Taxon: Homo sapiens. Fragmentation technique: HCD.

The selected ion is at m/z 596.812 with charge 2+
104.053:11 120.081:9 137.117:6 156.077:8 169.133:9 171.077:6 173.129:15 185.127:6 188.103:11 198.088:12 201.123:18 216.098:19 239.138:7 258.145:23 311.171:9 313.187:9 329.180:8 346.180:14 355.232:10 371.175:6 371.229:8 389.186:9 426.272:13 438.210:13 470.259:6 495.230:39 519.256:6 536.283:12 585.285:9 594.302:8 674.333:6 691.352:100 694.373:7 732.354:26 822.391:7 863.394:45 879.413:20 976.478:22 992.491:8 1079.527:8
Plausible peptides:
- ISLGMPVGPNAH, almost certain, 99%
Modifications: none; Calculated monoisotopic mass: 1191.6070 Da; Matched intensity: 55%; Protein match: Splicing factor 3B subunit 2 (SF3B2, Q13435); Location: 615-626; Protein's organism: Homo sapiens; Order taken from the database: P9-A11
Peak annotations:
156.077	y1
438.210	y4
495.230	y5
594.302	y6
691.352	y7
346.180	y7²⁺
822.391	y8
879.413	y9
992.491	y10
1079.527	y11
201.123	b2
371.229	b4
173.129	a2
258.145	int. SLG
389.186	int. SLGM
536.283	int. PVGPNA
104.053	imm(M)